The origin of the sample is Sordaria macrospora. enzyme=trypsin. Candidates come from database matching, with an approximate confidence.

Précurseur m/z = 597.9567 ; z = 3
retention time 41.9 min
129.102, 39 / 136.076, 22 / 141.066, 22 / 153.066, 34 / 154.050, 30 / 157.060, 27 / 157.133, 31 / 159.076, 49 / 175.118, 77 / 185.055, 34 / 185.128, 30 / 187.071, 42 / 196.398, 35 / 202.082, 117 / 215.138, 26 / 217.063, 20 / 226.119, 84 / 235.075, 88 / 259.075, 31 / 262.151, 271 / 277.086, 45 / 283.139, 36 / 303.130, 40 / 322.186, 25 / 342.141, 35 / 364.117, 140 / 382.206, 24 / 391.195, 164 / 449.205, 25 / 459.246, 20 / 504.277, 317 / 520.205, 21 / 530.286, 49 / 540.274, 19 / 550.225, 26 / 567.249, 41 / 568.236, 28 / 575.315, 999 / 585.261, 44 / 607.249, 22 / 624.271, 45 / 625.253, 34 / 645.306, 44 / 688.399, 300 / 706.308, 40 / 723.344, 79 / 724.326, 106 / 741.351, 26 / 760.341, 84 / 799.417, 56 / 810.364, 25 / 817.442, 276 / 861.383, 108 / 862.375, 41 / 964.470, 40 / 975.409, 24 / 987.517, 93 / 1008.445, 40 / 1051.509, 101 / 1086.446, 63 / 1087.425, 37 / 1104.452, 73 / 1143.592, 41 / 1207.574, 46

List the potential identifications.
SNTGPQGVSM[+15.9949]EIALESR
Reliability: high, 99%
Other possibilities: none in contention

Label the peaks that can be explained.
141.066: int TG-H2O
157.133: int IA-CO
159.076: int TG
175.118: y1
185.055: b2-NH3
185.128: int IA
202.082: b2
217.063: int SM[+15.9949]-H2O
226.119: int PQ
235.075: int SM[+15.9949]
259.075: int M[+15.9949]E-H2O
262.151: y2
277.086: int M[+15.9949]E
283.139: int GPQ
303.130: b3
342.141: b4-H2O
364.117: int SM[+15.9949]E
382.206: int PQGV
391.195: y3
504.277: y4
567.249: b6-H2O
568.236: b6-NH3
575.315: y5
585.261: b6
624.271: b7-H2O
625.253: b7-NH3
688.399: y6
723.344: b8-H2O
724.326: b8-NH3
741.351: b8
810.364: b9-H2O
817.442: y7
964.470: y8
975.409: b10
987.517: y9-CH4SO
1051.509: y9
1086.446: b11-H2O
1087.425: b11-NH3
1104.452: b11

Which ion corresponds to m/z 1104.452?
The identity of the m/z 1104.452 peak is b11: the first 11 residues (SNTGPQGVSME), charge 1+.